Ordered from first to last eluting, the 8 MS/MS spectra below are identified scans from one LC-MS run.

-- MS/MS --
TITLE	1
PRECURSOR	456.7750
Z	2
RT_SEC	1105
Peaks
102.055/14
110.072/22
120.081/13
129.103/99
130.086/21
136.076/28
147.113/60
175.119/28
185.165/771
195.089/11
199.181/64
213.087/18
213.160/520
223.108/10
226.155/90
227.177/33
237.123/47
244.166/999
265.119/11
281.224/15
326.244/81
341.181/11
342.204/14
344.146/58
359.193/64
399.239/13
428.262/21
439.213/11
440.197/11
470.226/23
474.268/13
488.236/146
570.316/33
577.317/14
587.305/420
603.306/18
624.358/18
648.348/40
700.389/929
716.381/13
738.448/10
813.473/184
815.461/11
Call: VLIVEDPK - 99%
Formula: C42H73N9O13 | Precursor error: +2.9 ppm | Residues whose order the peaks leave open: none
Ions assigned: 102.055 is imm(E); 129.103 is y1-H2O; 130.086 is y1-NH3; 147.113 is y1; 185.165 is a2; 199.181 is LI-CO internal; 213.087 is DP internal; 213.160 is b2; 226.155 is y2-H2O; 227.177 is LI internal; 244.166 is y2; 326.244 is b3; 341.181 is y3-H2O; 342.204 is IVE internal; 344.146 is VED internal; 359.193 is y3; 470.226 is y4-H2O; 488.236 is y4; 587.305 is y5; 700.389 is y6; 813.473 is y7

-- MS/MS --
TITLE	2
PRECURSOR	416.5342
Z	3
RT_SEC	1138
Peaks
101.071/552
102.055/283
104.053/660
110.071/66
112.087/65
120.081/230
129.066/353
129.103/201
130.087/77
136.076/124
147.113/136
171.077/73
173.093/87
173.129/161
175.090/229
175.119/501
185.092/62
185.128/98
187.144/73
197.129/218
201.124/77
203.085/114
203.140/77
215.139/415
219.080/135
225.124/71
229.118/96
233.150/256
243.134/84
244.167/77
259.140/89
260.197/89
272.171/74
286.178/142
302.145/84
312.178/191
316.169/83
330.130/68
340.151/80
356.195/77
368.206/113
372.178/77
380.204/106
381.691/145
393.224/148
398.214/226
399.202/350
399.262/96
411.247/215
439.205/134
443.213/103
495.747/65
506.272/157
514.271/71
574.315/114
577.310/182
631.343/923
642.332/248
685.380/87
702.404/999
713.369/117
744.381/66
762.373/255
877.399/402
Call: GAEIDMGYVHR - 99%
Formula: C53H82N16O17S | Precursor error: +3.5 ppm | Residues whose order the peaks leave open: G1-A2
Ions assigned: 101.071 is a2; 102.055 is imm(E); 104.053 is imm(M); 110.071 is imm(H); 112.087 is imm(R-NH3); 129.066 is b2; 136.076 is imm(Y); 175.119 is y1; 312.178 is y2; 316.169 is y5++; 381.691 is y6++; 411.247 is y3; 439.205 is y7++; 495.747 is y8++; 574.315 is y4; 762.373 is y6; 877.399 is y7

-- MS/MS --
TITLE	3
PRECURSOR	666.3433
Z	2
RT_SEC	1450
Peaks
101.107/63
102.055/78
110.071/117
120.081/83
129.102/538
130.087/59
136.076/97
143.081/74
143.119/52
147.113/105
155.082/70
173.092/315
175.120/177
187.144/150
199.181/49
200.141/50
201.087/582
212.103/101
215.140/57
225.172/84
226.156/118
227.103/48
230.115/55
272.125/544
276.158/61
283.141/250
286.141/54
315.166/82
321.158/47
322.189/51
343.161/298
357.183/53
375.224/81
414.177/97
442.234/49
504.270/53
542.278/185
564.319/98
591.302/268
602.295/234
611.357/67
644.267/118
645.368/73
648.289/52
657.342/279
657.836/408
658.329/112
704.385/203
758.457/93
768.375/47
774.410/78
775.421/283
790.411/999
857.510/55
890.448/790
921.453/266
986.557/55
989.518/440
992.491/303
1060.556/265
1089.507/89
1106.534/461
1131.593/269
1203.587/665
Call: KPNAMPEIFER - 99%
Formula: C59H94N16O17S | Precursor error: +1.3 ppm | Residues whose order the peaks leave open: P6-E7, I8-E10
Ions assigned: 101.107 is a1; 102.055 is imm(E); 120.081 is imm(F); 175.120 is y1; 226.156 is b2; 283.141 is PNA internal; 322.189 is b3-H2O; 542.278 is b5; 564.319 is y4; 602.295 is y10++; 657.342 is prec-H2O++; 657.836 is prec-NH3++; 768.375 is b7; 790.411 is y6; 921.453 is y7; 992.491 is y8; 1089.507 is y9-NH3; 1106.534 is y9; 1203.587 is y10

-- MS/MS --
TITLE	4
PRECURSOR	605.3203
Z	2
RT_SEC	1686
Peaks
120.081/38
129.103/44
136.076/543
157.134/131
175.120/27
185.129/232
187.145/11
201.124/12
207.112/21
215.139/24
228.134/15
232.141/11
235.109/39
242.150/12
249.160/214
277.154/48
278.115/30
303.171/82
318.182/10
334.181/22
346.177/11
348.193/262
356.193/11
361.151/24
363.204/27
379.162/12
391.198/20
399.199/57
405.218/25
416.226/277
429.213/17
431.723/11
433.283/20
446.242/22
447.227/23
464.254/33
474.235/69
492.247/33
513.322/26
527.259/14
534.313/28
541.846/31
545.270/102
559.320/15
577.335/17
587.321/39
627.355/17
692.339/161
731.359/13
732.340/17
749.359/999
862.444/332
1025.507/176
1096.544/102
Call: IAYIGFEPSGR - 99%
Formula: C56H84N14O16 | Precursor error: +5.8 ppm | Residues whose order the peaks leave open: P8-S9
Ions assigned: 120.081 is imm(F); 136.076 is imm(Y); 157.134 is a2; 175.120 is y1; 185.129 is b2; 207.112 is AY-CO internal; 232.141 is y2; 235.109 is AY internal; 249.160 is YI-CO internal; 277.154 is YI internal; 318.182 is IGF internal; 348.193 is b3; 399.199 is y4-NH3; 416.226 is y4; 431.723 is y8++; 447.227 is IGFE internal; 527.259 is y5-H2O; 545.270 is y5; 692.339 is y6; 749.359 is y7; 862.444 is y8; 1025.507 is y9; 1096.544 is y10

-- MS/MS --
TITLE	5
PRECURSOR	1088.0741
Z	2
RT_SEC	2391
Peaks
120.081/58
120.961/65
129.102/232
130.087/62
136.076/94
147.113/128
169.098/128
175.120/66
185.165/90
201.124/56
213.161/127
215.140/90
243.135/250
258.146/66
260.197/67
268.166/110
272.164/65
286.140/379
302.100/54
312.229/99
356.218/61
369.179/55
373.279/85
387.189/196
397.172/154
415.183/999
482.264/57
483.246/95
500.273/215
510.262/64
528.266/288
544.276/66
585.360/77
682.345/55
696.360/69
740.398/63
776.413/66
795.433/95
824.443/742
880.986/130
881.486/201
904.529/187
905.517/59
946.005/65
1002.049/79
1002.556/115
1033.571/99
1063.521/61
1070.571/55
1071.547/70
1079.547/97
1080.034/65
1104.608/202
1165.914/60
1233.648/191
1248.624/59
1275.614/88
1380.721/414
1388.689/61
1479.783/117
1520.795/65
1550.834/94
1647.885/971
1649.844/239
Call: GDIELPAVFEAEYRPDLIK - 99%
Formula: C100H155N23O31 | Precursor error: +3.5 ppm | Residues whose order the peaks leave open: G1-D2, Y13-R14, P15-D16
Ions assigned: 120.081 is imm(F); 129.102 is y1-H2O; 130.087 is y1-NH3; 136.076 is imm(Y); 147.113 is y1; 169.098 is PA internal; 215.140 is IE-CO internal; 243.135 is IE internal; 258.146 is a3; 260.197 is y2; 268.166 is PAV internal; 286.140 is b3; 356.218 is IEL internal; 373.279 is y3; 387.189 is a4; 397.172 is b4-H2O; 415.183 is b4; 500.273 is a5; 510.262 is b5-H2O; 528.266 is b5; 544.276 is PAVFE internal; 585.360 is y5; 682.345 is y11-NH3++; 696.360 is b7; 740.398 is y12++; 795.433 is b8; 824.443 is y14++; 880.986 is y15++; 881.486 is y15++ 13C; 904.529 is y7; 1002.049 is y17++; 1002.556 is y17++ 13C; 1033.571 is y8; 1071.547 is b10; 1079.547 is prec-NH3++; 1104.608 is y9; 1233.648 is y10; 1380.721 is y11; 1479.783 is y12; 1550.834 is y13; 1647.885 is y14

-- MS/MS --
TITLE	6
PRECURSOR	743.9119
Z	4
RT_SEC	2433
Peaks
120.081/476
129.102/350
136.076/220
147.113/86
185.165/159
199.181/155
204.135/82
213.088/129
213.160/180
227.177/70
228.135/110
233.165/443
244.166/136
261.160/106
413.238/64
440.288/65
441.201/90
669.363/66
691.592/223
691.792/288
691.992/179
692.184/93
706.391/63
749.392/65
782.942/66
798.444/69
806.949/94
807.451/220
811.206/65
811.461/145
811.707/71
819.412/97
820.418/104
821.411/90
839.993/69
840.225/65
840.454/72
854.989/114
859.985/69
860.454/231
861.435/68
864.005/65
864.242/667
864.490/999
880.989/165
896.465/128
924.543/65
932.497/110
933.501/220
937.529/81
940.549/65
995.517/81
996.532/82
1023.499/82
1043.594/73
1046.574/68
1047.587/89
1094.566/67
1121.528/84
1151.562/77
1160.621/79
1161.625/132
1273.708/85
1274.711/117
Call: IIADLGDEKRQIVSGLIGAYDAEELVGK - 90%
Formula: C131H218N34O44 | Precursor error: +10.7 ppm | Residues whose order the peaks leave open: A3-D4, L5-G15, G18-A19, Y20-V26
Ions assigned: 129.102 is y1-H2O; 136.076 is imm(Y); 147.113 is y1; 199.181 is a2; 204.135 is y2; 227.177 is b2; 413.238 is b4; 798.444 is b15++; 854.989 is b16++; 1023.499 is y9; 1151.562 is y11

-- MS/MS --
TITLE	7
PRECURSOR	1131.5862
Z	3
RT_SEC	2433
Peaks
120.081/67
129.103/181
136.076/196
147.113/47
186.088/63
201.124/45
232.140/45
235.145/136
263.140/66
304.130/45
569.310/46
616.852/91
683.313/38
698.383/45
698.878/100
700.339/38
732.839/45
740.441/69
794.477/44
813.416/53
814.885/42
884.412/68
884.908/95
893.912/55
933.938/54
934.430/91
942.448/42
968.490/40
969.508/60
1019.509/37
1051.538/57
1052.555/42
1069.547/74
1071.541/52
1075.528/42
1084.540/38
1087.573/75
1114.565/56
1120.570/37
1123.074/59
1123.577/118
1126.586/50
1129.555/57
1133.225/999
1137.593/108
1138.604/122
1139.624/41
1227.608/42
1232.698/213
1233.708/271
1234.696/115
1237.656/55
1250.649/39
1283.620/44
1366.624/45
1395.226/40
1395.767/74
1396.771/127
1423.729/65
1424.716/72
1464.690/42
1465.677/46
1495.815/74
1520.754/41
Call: NAGSQTFDIGKDMVYASIVYPNQVSAFKLTK - 90%
Formula: C153H238N38O47S | Precursor error: +7.2 ppm | Residues whose order the peaks leave open: N1-A2, G3-I9, G10-K11, D12-M13, Y15-V19, N22-V24, S25-T30
Ions assigned: 120.081 is imm(F); 129.103 is y1-H2O; 136.076 is imm(Y); 147.113 is y1; 186.088 is b2; 616.852 is y11++; 683.313 is b13++; 698.383 is y12++; 732.839 is b14++; 794.477 is y7; 884.412 is b17-H2O++; 884.908 is b17-NH3++; 934.430 is b9; 1129.555 is b21++; 1137.593 is y20++; 1232.698 is y11; 1233.708 is y11 13C; 1395.767 is y12; 1396.771 is y12 13C; 1464.690 is b14

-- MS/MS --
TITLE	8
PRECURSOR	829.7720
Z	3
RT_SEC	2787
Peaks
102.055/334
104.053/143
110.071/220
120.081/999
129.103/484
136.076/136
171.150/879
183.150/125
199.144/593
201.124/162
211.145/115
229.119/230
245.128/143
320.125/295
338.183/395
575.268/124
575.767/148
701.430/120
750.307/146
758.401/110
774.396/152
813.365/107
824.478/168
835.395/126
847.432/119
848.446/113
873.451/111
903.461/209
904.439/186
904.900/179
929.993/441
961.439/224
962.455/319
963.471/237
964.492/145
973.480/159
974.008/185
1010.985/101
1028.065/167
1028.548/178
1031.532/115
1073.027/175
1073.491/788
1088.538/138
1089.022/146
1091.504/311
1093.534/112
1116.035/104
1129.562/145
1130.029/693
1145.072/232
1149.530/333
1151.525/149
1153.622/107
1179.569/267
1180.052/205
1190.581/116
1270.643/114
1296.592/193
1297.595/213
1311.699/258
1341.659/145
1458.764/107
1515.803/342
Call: VVLDDSPFVGFGTSEIFMSALKK - 90%
Formula: C115H179N25O34S | Precursor error: +7.0 ppm | Residues whose order the peaks leave open: D4-S6, P7-F8, G12-T13, S14-I16, F17-K23
Ions assigned: 102.055 is imm(E); 104.053 is imm(M); 120.081 is imm(F); 129.103 is y1-H2O; 171.150 is a2; 199.144 is b2; 758.401 is y14++; 824.478 is y7; 873.451 is b8; 929.993 is y17++; 964.492 is y18-H2O++; 1088.538 is y20++; 1145.072 is y21++; 1153.622 is y10; 1311.699 is y12; 1458.764 is y13; 1515.803 is y14

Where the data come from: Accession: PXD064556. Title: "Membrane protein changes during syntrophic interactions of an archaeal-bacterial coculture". The study's record names Nitratidesulfovibrio vulgaris str. Hildenborough and Methanococcus maripaludis S2. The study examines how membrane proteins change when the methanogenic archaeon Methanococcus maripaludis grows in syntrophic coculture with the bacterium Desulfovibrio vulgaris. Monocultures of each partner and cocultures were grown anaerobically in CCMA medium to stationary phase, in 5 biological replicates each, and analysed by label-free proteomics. The sample: treatment: monoculture; material: whole cells; medium: CCMA medium, anaerobic, 37 °C; time: stationary phase. Enzyme used for proteolysis: trypsin. Fragmentation by HCD; spectra measured on Orbitrap Exploris 480.